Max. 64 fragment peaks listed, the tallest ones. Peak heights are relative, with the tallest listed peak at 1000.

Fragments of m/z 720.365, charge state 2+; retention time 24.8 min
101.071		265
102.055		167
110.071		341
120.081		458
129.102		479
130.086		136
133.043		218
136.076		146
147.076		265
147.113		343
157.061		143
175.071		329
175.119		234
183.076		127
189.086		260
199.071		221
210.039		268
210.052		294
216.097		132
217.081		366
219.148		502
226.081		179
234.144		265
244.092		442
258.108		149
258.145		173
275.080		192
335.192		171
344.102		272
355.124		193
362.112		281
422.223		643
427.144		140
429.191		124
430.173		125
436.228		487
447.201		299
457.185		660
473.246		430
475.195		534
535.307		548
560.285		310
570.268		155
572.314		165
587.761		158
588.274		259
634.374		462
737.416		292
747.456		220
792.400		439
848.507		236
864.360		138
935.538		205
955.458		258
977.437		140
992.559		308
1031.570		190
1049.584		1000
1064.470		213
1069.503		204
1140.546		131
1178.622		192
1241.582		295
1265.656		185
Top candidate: SSSEGGSTIVISTSK
How sure: high
Molecular formula: C58H102N16O26
Explained intensity: 38%
Bond coverage: 13 of 14
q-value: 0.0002
Protein match: Grainyhead-like protein 2 homolog isoform X1 (LOC116297570, A0A6P8IAD2)
Precursor neutral mass: 1438.715 Da
Residues whose order the peaks leave open: none
Marked peaks: 102.055 Imm-E; 129.102 y1-H2O; 130.086 y1-NH3; 147.076 a2; 147.113 y1; 157.061 b2-H2O; 175.071 b2; 234.144 y2; 244.092 b3-H2O; 335.192 y3; 422.223 y4; 535.307 y5; 634.374 y6; 747.456 y7; 848.507 y8; 935.538 y9; 992.559 y10; 1031.570 y11-H2O; 1049.584 y11; 1178.622 y12; 1265.656 y13

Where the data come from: The origin of the sample is Actinia fragacea. The peptides result from digestion with trypsin. Measured on Q Exactive HF.